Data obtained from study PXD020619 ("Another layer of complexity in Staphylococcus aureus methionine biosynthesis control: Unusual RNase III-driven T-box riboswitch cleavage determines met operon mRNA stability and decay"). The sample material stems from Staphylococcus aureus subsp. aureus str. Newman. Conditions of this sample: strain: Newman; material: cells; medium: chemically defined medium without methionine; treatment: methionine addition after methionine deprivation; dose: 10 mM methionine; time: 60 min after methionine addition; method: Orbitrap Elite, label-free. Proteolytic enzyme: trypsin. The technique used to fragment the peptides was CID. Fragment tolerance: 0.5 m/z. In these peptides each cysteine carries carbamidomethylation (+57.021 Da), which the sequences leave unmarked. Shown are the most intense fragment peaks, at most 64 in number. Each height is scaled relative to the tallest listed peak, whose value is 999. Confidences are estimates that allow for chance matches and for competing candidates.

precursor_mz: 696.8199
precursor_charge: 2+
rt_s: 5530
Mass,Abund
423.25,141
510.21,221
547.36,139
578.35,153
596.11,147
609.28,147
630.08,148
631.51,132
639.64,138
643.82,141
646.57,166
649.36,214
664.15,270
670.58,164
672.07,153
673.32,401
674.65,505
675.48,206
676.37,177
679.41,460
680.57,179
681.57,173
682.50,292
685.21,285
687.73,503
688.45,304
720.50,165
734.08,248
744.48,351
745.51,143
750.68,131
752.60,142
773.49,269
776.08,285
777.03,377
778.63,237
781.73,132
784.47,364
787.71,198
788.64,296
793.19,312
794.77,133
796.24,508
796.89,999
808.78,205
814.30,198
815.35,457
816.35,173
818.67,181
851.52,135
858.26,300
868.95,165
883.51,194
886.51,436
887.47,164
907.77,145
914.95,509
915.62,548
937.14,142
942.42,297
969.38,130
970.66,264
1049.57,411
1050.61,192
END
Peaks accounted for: 423.25 is y3, 510.21 is y4, 673.32 is y5, 744.48 is y6, 815.35 is y7, 886.51 is y8, 1049.57 is y9, 578.35 is b5, 649.36 is b6, 720.50 is b7, 883.51 is b8, 970.66 is b9, 687.73 is precursor-H2O++, 745.51 is y6 M+1, 816.35 is y7 M+1, 887.47 is y8 M+1, 1050.61 is y9 M+1
Candidate peptides:
* DDIYAAAYSFEK (0.99)
Modifications: none | Precursor error: +0.5 ppm | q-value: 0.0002 | Protein match: Anthranilate/para-aminobenzoate synthase component I (pabB, A0A0H3K7H3) | Position in protein: 79-90 | Order not shown by the fragments: D1-I3, F10-K12